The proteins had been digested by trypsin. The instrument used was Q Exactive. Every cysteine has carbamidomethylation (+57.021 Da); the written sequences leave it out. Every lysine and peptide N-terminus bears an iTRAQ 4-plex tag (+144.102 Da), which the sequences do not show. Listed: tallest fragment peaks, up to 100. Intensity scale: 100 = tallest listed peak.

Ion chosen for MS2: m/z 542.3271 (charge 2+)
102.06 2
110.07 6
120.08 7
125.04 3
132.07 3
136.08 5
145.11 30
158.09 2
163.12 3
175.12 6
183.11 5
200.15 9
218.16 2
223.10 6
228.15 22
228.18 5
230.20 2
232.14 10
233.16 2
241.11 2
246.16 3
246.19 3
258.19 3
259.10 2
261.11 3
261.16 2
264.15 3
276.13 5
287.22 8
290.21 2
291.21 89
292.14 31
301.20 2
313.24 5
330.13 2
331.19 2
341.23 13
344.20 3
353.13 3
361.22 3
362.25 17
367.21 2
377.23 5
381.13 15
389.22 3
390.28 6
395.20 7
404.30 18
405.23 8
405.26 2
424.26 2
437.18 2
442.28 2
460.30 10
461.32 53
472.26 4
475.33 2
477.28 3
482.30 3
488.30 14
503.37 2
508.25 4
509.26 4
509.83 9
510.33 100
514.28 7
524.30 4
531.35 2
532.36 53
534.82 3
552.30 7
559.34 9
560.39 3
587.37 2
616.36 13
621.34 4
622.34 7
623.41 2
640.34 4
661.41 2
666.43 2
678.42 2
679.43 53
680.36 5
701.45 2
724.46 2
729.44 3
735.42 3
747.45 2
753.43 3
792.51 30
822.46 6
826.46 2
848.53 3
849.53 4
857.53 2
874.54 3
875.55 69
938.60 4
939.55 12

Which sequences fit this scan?
- M[+15.9949]IFAGIK 99%

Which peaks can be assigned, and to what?
120.08 = imm(F) | 145.11 = tag ion | 264.15 = a1 | 276.13 = internal FAG | 291.21 = y1 | 292.14 = b1 | 341.23 = b2-CH4SO | 377.23 = a2 | 389.22 = internal IFAG | 404.30 = y2 | 405.23 = b2 | 461.32 = y3 | 488.30 = b3-CH4SO | 510.33 = parent-CH4SO^2 | 524.30 = a3 | 532.36 = y4 | 552.30 = b3 | 559.34 = b4-CH4SO | 616.36 = b5-CH4SO | 679.43 = y5 | 680.36 = b5 | 729.44 = b6-CH4SO | 792.51 = y6